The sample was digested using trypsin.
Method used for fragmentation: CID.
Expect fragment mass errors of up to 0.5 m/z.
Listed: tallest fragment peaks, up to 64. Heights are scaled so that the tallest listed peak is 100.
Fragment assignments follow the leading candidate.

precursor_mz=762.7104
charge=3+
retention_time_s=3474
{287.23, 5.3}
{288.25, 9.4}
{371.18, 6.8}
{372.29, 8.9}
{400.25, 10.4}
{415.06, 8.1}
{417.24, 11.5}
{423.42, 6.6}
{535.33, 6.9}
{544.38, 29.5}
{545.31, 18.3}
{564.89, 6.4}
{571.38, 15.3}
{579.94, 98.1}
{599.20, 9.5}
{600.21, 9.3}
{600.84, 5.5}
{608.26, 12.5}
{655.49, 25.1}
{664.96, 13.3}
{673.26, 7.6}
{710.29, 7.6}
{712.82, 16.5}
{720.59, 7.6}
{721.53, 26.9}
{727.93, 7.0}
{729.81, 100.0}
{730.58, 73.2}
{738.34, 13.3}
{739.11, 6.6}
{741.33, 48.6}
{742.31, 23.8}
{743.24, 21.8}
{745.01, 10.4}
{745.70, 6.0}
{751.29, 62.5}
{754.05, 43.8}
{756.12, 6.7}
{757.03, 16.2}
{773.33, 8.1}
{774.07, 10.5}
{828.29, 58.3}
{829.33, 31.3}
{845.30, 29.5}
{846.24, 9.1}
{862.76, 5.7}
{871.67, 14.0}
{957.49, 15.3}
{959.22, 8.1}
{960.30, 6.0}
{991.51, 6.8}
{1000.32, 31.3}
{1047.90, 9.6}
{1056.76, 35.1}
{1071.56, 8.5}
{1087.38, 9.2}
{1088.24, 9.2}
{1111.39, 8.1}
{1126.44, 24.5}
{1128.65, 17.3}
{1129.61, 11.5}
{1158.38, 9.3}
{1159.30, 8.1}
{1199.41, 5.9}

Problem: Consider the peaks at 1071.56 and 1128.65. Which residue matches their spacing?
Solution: Observed 57.09, residue mass 57.02, matched to glycine (G).

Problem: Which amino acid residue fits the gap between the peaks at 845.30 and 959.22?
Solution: The difference is 113.92, which corresponds to asparagine (N), residue mass 114.04.

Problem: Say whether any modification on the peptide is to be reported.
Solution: Yes, the peptide is modified: a TMT 6/10/11-plex tag on the N-terminus.

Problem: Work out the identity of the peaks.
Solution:
ion	m/z
y2 +LR	288.25
y3 +E	417.24
y6 +PVQ	741.33
y6²⁺	371.18
y7 +S	828.29
y8 +E	957.49
y9 +N	1071.56
y10 +G	1128.65
y10²⁺	564.89
y11 +A	1199.41
y13²⁺ +NQ	721.53
b4	673.26
b6 +TA	845.30
b7 +N	959.22
b8 +Q	1087.38
b9 +A	1158.38
b9²⁺	579.94
b10²⁺ +G	608.26
b12²⁺ +NE	729.81
b13²⁺ +S	773.33
b15²⁺ +PV	871.67
b17²⁺ +QE	1000.32
b18²⁺ +L	1056.76
y3-NH3	400.25
b10-H2O²⁺	599.20
y6+i	742.31
y7+i	829.33
b6+i	846.24
b7+i	960.30
y10+i	1129.61
b9+i	1159.30

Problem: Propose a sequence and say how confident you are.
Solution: (tmt)-EAENTANQAGNESPVQELR (confidence 99%)

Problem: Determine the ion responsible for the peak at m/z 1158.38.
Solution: m/z 1158.38 corresponds to b9, i.e. the first 9 residues (EAENTANQA), charge 1+.

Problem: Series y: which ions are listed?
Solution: y2, y3, y6, y7, y8, y9, y10, y11 and y13.

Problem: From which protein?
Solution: WD repeat-containing protein 44 (Wdr44, Q6NVE8), residues 38 to 56.